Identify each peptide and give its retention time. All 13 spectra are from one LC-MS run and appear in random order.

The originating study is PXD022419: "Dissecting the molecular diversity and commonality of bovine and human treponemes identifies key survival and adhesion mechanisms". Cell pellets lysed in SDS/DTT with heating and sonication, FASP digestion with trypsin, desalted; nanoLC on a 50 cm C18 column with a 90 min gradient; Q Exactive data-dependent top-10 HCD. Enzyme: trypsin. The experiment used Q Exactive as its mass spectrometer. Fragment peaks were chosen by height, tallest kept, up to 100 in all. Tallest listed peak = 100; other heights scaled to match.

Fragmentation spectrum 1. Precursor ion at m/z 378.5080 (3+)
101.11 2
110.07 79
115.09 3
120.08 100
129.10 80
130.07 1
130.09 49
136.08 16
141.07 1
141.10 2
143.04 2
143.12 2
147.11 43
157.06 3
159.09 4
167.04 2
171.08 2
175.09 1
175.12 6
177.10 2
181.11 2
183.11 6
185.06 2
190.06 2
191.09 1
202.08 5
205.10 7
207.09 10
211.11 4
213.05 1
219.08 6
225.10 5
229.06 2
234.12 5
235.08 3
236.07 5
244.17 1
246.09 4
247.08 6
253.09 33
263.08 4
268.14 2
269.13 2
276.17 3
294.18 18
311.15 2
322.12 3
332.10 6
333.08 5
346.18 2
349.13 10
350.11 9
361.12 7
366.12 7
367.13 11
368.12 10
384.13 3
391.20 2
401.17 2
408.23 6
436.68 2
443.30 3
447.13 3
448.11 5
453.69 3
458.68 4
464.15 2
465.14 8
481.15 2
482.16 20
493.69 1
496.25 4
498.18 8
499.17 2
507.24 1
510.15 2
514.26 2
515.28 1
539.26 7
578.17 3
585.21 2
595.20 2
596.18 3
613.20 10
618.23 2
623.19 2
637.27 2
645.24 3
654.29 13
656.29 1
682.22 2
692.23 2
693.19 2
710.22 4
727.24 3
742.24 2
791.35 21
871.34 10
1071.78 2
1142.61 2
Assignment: INDHDMNFK
Certainty: 99%
Assigned peaks: 101.11 imm. K, 110.07 imm. H, 120.08 imm. F, 129.10 y1-H2O, 130.09 y1-NH3, 147.11 y1, 211.11 b2-NH3, 219.08 DM-CO internal, 225.10 DH-CO internal, 246.09 MN internal, 247.08 DM internal, 253.09 DH internal, 276.17 y2-H2O, 294.18 y2, 361.12 DMN internal, 367.13 NDH internal, 368.12 DHD internal, 384.13 HDM internal, 391.20 y3-NH3, 408.23 y3, 453.69 y7^2, 482.16 NDHD internal, 498.18 HDMN internal, 539.26 y4, 637.27 y5-NH3, 654.29 y5, 791.35 y6
Elution time: 27.0 minutes

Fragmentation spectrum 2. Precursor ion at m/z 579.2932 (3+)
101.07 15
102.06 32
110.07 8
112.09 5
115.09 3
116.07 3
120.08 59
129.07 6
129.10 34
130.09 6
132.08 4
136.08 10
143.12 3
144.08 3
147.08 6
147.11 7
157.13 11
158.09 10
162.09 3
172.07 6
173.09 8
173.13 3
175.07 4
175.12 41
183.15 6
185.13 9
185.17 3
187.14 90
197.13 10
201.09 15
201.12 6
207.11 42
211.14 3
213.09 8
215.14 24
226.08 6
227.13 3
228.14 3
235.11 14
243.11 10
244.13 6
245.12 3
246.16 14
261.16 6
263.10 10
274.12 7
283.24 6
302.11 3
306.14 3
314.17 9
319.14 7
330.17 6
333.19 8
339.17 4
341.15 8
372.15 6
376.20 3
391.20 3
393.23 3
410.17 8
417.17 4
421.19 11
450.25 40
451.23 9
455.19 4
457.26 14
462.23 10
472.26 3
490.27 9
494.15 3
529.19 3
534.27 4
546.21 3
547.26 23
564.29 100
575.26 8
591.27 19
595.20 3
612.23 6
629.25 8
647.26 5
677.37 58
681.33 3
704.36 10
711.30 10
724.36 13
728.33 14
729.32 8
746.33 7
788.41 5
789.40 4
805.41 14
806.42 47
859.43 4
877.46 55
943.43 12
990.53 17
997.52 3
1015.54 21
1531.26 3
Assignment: SSNQETVLAEINGFAR
Certainty: 99%
Assigned peaks: 101.07 imm. Q, 102.06 imm. E, 112.09 imm. R-NH3, 120.08 imm. F, 147.08 a2, 157.13 LA-CO internal, 158.09 y1-NH3, 172.07 NG internal, 173.09 AE-CO internal, 173.13 TV-CO internal, 175.07 b2, 175.12 y1, 185.13 LA internal, 201.09 AE internal, 201.12 TV internal, 228.14 IN internal, 243.11 NQ internal, 246.16 y2, 314.17 LAE internal, 319.14 NGF internal, 330.17 ETV internal, 372.15 NQE internal, 376.20 y3-NH3, 393.23 y3, 417.17 b4, 450.25 y4, 529.19 b5-NH3, 546.21 b5, 547.26 y5-NH3, 564.29 y5, 629.25 b6-H2O, 647.26 b6, 677.37 y6, 728.33 b7-H2O, 729.32 b7-NH3, 746.33 b7, 788.41 y7-H2O, 789.40 y7-NH3, 806.42 y7, 859.43 b8, 877.46 y8, 990.53 y9
Elution time: 61.0 minutes

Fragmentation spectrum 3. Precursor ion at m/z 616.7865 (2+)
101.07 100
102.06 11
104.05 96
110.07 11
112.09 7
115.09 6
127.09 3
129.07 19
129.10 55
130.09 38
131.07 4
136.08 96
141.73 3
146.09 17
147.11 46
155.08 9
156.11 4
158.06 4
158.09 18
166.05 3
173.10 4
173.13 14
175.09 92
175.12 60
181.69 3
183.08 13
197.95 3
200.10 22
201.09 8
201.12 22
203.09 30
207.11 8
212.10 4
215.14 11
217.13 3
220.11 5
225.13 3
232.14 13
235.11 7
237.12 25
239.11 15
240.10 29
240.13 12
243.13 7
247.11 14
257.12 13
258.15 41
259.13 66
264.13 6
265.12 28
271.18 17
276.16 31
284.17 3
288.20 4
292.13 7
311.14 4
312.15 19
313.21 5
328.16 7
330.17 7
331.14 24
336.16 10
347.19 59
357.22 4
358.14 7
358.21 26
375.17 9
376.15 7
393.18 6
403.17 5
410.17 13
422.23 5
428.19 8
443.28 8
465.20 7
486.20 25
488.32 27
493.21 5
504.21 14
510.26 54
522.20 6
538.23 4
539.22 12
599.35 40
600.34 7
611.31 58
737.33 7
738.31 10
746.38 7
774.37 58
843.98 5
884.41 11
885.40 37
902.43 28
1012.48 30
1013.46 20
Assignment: MAQQYTYAEK
Certainty: 99%
Assigned peaks: 102.06 imm. E, 104.05 imm. M, 129.10 y1-H2O, 130.09 y1-NH3, 136.08 imm. Y, 147.11 y1, 175.09 a2, 183.08 AE-H2O internal, 200.10 AQ internal, 201.09 AE internal, 203.09 b2, 207.11 YA-CO internal, 235.11 YA internal, 237.12 YT-CO internal, 247.11 YT-H2O internal, 257.12 QQ internal, 258.15 y2-H2O, 259.13 y2-NH3, 264.13 QY-CO internal, 265.12 YT internal, 276.16 y2, 292.13 QY internal, 328.16 AQQ internal, 330.17 y3-NH3, 331.14 b3, 336.16 TYA internal, 347.19 y3, 375.17 QYT-H2O internal, 393.18 QYT internal, 410.17 YTY-H2O internal, 428.19 YTY internal, 465.20 TYAE internal, 510.26 y4, 611.31 y5, 774.37 y6, 884.41 y7-H2O, 885.40 y7-NH3, 902.43 y7, 1012.48 y8-H2O, 1013.46 y8-NH3
Elution time: 27.4 minutes

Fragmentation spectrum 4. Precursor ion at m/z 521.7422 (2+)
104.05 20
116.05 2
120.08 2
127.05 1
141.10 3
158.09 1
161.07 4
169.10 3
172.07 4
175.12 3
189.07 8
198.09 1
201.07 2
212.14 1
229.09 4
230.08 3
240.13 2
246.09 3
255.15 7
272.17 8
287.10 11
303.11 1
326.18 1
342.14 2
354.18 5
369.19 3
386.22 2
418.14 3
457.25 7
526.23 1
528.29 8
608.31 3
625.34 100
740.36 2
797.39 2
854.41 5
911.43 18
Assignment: MGGGDPAANPR
Certainty: 99%
Assigned peaks: 141.10 PA-CO internal, 158.09 y1-NH3, 161.07 a2, 169.10 PA internal, 172.07 GGG internal, 175.12 y1, 189.07 b2, 230.08 GGD internal, 240.13 PAA internal, 246.09 b3, 255.15 y2-NH3, 272.17 y2, 287.10 GGGD internal, 303.11 b4, 354.18 PAAN internal, 369.19 y3-NH3, 386.22 y3, 418.14 b5, 457.25 y4, 528.29 y5, 608.31 y6-NH3, 625.34 y6, 740.36 y7, 797.39 y8, 854.41 y9, 911.43 y10
Elution time: 18.7 minutes

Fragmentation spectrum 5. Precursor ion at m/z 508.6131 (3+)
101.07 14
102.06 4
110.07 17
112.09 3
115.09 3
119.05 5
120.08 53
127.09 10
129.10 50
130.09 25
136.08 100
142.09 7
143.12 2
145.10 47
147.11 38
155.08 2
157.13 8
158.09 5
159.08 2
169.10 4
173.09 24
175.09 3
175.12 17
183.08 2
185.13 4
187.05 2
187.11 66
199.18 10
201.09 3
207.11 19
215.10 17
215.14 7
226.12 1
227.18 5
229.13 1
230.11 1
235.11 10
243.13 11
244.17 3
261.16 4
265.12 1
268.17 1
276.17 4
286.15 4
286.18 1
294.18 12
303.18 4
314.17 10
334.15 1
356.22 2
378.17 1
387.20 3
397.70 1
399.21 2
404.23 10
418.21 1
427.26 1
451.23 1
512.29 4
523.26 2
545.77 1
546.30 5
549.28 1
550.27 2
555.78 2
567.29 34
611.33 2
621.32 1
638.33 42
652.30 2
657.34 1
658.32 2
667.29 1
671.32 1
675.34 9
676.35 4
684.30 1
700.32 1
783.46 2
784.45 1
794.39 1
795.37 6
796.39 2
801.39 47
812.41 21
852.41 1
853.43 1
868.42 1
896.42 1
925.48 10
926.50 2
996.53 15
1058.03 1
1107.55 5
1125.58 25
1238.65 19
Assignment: TAILEALHERENK
Certainty: 99%
Assigned peaks: 102.06 imm. E, 110.07 imm. H, 112.09 imm. R-NH3, 129.10 y1-H2O, 130.09 y1-NH3, 145.10 a2, 147.11 y1, 155.08 b2-H2O, 173.09 b2, 261.16 y2, 268.17 b3-H2O, 286.18 b3, 314.17 LEA internal, 356.22 ILE internal, 397.70 y6-H2O^2, 427.26 AILE internal, 451.23 EALH internal, 546.30 y4, 657.34 y5-H2O, 658.32 y5-NH3, 675.34 y5, 794.39 y6-H2O, 795.37 y6-NH3, 812.41 y6, 925.48 y7, 996.53 y8, 1107.55 y9-H2O, 1125.58 y9, 1238.65 y10
Probably mixed in: DVYAYTGAR/2 at m/z 508.25, with 175.12 y1, 215.10 b2, 303.18 y3, 378.17 b3, 404.23 y4, 567.29 y5, 638.33 y6, 801.39 y7
Elution time: 35.3 minutes

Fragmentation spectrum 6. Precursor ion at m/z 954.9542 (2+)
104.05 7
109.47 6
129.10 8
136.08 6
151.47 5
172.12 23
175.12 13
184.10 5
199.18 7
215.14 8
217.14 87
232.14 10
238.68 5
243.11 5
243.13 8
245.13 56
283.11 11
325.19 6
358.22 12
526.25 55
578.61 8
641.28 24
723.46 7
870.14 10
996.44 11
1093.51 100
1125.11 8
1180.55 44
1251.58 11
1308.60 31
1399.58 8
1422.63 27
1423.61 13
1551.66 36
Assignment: MLLENGASPVQQDMYGR
Certainty: 99%
Assigned peaks: 104.05 imm. M, 136.08 imm. Y, 175.12 y1, 215.14 LE-CO internal, 217.14 a2, 232.14 y2, 243.11 NGA internal, 243.13 LE internal, 245.13 b2, 325.19 PVQ internal, 358.22 b3, 526.25 y4, 641.28 y5, 996.44 y8, 1093.51 y9, 1180.55 y10, 1251.58 y11, 1308.60 y12, 1422.63 y13, 1551.66 y14
Elution time: 51.2 minutes

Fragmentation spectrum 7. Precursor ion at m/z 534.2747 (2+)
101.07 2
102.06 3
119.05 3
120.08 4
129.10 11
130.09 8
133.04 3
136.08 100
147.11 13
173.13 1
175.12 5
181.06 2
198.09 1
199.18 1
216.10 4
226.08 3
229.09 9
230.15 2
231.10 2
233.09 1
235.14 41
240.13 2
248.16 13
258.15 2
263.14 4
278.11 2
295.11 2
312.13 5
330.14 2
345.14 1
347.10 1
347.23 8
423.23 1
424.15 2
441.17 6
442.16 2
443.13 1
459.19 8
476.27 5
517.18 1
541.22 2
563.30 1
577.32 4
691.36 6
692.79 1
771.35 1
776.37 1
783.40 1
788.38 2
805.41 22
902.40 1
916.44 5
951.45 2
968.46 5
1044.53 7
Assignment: VYNNTEVTK
Certainty: 99%
Assigned peaks: 102.06 imm. E, 129.10 y1-H2O, 130.09 y1-NH3, 136.08 imm. Y, 147.11 y1, 198.09 NT-H2O internal, 216.10 NT internal, 229.09 NN internal, 230.15 y2-H2O, 231.10 TE internal, 235.14 a2, 248.16 y2, 263.14 b2, 278.11 YN internal, 345.14 NTE internal, 347.23 y3, 459.19 NNTE internal, 476.27 y4, 577.32 y5, 691.36 y6, 788.38 y7-NH3, 805.41 y7, 951.45 y8-NH3, 968.46 y8
Elution time: 19.6 minutes

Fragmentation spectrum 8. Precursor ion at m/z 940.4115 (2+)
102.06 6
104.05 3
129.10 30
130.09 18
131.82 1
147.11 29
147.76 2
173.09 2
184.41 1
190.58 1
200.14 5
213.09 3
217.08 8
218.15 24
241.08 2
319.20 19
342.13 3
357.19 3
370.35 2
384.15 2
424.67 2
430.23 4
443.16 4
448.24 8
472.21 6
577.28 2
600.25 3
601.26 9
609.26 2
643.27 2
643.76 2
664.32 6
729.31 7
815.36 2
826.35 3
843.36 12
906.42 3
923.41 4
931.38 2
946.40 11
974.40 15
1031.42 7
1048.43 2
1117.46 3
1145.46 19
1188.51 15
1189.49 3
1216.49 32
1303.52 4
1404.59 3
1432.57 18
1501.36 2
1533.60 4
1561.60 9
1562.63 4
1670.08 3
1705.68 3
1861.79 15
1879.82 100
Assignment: AERDEQNMGNASEETAK
Certainty: 99%
Assigned peaks: 102.06 imm. E, 104.05 imm. M, 129.10 y1-H2O, 130.09 y1-NH3, 147.11 y1, 173.09 a2, 200.14 y2-H2O, 217.08 SE internal, 218.15 y2, 319.20 y3, 357.19 b3, 430.23 y4-H2O, 448.24 y4, 472.21 b4, 577.28 y5, 600.25 b11-NH3^2, 601.26 b5, 643.27 b12-H2O^2, 643.76 b12-NH3^2, 664.32 y6, 729.31 b6, 815.36 a7, 843.36 b7, 906.42 y9, 946.40 a8, 974.40 b8, 1031.42 b9, 1145.46 b10, 1188.51 a11, 1216.49 b11, 1303.52 b12, 1404.59 a13, 1432.57 b13, 1561.60 b14
Elution time: 18.3 minutes

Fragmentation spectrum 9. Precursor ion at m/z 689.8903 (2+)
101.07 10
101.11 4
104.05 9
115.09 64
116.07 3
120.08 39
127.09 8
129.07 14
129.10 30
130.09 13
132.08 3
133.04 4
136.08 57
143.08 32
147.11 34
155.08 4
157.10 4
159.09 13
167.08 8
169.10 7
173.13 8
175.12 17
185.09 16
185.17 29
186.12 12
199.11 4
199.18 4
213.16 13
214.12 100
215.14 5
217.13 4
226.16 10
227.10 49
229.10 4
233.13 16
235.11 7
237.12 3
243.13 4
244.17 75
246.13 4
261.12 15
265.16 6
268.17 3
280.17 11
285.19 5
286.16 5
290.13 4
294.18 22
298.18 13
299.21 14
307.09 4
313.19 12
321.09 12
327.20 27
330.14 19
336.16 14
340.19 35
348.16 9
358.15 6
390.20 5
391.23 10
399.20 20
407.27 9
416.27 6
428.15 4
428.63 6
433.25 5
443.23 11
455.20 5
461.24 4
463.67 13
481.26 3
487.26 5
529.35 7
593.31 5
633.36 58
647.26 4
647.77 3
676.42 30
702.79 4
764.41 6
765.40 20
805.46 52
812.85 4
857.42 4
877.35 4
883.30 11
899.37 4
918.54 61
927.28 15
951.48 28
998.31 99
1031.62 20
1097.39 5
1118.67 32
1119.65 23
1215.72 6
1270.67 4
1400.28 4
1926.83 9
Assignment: YPSIIEFLAVAR
Certainty: 99%
Assigned peaks: 120.08 imm. F, 136.08 imm. Y, 175.12 y1, 233.13 a2, 261.12 b2, 280.17 PSI-H2O internal, 298.18 PSI internal, 330.14 b3-H2O, 348.16 b3, 390.20 IEF internal, 416.27 y4, 433.25 a4, 443.23 b4-H2O, 461.24 b4, 529.35 y5, 676.42 y6, 805.46 y7, 918.54 y8, 1031.62 y9, 1118.67 y10, 1215.72 y11
Probably mixed in: GGVLVWMPEIFK/2 at m/z 688.38, with 147.11 y1, 214.12 b3, 294.18 y2, 327.20 b4, 407.27 y3, 633.36 y5, 764.41 y6
Elution time: 77.9 minutes

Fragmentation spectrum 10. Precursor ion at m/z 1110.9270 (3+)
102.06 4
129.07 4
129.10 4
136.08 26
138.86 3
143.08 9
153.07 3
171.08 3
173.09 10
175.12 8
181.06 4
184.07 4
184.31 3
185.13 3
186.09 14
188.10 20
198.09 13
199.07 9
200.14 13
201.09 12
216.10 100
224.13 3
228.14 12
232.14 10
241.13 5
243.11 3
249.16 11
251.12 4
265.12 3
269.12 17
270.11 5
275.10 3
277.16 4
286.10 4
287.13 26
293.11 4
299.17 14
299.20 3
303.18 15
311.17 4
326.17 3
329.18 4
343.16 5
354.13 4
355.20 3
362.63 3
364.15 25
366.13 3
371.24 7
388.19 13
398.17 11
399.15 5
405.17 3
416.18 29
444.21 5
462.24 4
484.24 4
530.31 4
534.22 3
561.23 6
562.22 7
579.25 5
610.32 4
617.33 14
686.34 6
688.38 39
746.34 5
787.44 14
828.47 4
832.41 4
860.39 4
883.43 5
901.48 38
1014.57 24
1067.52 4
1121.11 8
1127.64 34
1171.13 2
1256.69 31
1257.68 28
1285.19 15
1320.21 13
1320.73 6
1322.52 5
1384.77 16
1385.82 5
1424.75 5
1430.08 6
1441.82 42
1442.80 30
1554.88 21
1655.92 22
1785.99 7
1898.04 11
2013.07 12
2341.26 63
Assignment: NTAEYLANITNIDLETLGKELLNVASNIAGR
Certainty: 99%
Assigned peaks: 102.06 imm. E, 129.07 AG internal, 136.08 imm. Y, 173.09 TA internal, 175.12 y1, 185.13 LA internal, 186.09 AN internal, 188.10 a2, 198.09 b2-H2O, 199.07 b2-NH3, 200.14 NI-CO internal, 201.09 AE internal, 216.10 b2, 228.14 NI internal, 232.14 y2, 249.16 YL-CO internal, 265.12 EY-CO internal, 269.12 b3-H2O, 270.11 b3-NH3, 275.10 EY-H2O internal, 277.16 YL internal, 287.13 b3, 293.11 EY internal, 299.17 LAN internal, 303.18 y3, 311.17 NIT-H2O internal, 329.18 NIT internal, 343.16 NID internal, 364.15 AEY internal, 388.19 a4, 398.17 b4-H2O, 399.15 b4-NH3, 416.18 b4, 444.21 TNID internal, 462.24 YLAN internal, 530.31 y5, 561.23 b5-H2O, 562.22 b5-NH3, 579.25 b5, 617.33 y6, 688.38 y7, 746.34 b7-NH3, 787.44 y8, 828.47 y16^2, 860.39 b8-NH3, 901.48 y9, 1014.57 y10, 1127.64 y11, 1171.13 y22^2, 1256.69 y12, 1320.21 y25^2, 1384.77 y13, 1441.82 y14, 1554.88 y15, 1655.92 y16, 1898.04 y18, 2013.07 y19, 2341.26 y22
Elution time: 99.0 minutes

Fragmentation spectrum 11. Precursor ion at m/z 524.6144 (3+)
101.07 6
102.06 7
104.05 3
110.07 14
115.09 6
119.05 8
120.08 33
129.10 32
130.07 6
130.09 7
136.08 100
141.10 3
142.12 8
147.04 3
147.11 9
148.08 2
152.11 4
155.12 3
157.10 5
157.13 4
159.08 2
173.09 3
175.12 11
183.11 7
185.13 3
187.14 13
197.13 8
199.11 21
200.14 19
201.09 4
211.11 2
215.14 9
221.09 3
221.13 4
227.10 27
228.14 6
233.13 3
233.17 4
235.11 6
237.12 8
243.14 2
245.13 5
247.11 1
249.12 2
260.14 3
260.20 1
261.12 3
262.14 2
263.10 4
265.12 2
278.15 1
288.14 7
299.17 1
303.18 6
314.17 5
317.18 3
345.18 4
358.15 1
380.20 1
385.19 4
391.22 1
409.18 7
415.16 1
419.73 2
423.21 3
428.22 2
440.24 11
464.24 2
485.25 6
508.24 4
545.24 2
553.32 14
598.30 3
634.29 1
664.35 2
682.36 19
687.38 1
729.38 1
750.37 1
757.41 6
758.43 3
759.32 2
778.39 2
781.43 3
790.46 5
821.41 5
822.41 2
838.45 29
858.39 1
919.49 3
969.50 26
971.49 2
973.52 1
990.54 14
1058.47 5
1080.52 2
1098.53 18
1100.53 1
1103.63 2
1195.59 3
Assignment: YGTFIAEYNRPLK
Certainty: 99%
Assigned peaks: 102.06 imm. E, 120.08 imm. F, 129.10 y1-H2O, 130.09 y1-NH3, 136.08 imm. Y, 147.11 y1, 221.09 b2, 260.20 y2, 314.17 IAE internal, 790.46 y6, 919.49 y7, 973.52 y8-NH3, 990.54 y8, 1103.63 y9
Probably mixed in: LTYPEMGVELHQR/3 at m/z 524.94, with 175.12 y1, 215.14 b2, 303.18 y2, 440.24 y3, 553.32 y4, 682.36 y5, 781.43 y6, 838.45 y7, 969.50 y8, 1098.53 y9, 1195.59 y10
Elution time: 44.0 minutes

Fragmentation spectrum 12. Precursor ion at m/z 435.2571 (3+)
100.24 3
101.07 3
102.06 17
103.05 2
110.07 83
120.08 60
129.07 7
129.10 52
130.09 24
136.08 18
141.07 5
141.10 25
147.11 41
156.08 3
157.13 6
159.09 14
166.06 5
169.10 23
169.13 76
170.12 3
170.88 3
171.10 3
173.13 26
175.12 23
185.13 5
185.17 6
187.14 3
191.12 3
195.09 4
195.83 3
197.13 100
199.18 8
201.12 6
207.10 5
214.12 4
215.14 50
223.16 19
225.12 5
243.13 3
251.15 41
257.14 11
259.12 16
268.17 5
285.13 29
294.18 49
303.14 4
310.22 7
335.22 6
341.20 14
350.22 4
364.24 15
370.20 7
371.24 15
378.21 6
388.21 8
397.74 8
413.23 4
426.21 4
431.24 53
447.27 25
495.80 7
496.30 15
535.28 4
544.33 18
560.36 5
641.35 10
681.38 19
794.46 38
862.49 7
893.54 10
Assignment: ELAPVLHLHFK
Certainty: 99%
Assigned peaks: 102.06 a1, 110.07 imm. H, 120.08 imm. F, 129.10 y1-H2O, 130.09 y1-NH3, 141.10 AP-CO internal, 147.11 y1, 157.13 LA-CO internal, 169.10 AP internal, 169.13 PV-CO internal, 185.13 LA internal, 197.13 PV internal, 215.14 a2, 223.16 LH-CO internal, 225.12 b2-H2O, 243.13 b2, 251.15 LH internal, 257.14 HF-CO internal, 268.17 APV internal, 285.13 HF internal, 294.18 y2, 310.22 PVL internal, 341.20 y5^2, 350.22 VLH internal, 364.24 LHL internal, 388.21 HLH internal, 397.74 y6^2, 413.23 y3-H2O, 431.24 y3, 447.27 y7^2, 495.80 y8^2, 535.28 HLHF internal, 544.33 y4, 560.36 PVLHL internal, 681.38 y5, 794.46 y6, 893.54 y7
Elution time: 47.7 minutes

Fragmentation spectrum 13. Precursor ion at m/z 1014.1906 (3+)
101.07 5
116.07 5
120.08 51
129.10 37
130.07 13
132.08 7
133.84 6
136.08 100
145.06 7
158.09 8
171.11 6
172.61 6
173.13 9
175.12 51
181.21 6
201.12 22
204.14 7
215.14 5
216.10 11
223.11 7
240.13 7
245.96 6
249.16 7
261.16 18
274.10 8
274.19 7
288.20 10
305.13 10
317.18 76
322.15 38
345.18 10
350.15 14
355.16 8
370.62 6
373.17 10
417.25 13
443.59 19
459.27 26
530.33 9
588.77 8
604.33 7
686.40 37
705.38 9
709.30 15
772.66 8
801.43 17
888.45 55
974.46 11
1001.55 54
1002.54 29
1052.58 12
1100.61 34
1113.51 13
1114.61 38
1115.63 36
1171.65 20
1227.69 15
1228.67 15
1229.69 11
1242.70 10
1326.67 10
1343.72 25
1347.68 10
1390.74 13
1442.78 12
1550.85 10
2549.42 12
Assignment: DWNHGVFLGSIVGSEVTAAVISDQVGQVR
Certainty: 99%
Assigned peaks: 101.07 imm. Q, 120.08 imm. F, 158.09 y1-NH3, 175.12 y1, 274.10 GSE internal, 274.19 y2, 355.16 b6^2, 373.17 VGSE internal, 459.27 y4, 686.40 y6, 709.30 b6, 801.43 y7, 888.45 y8, 1001.55 y9, 1100.61 y10, 1113.51 b10, 1171.65 y11, 1242.70 y12, 1343.72 y13, 1442.78 y14
Elution time: 81.7 minutes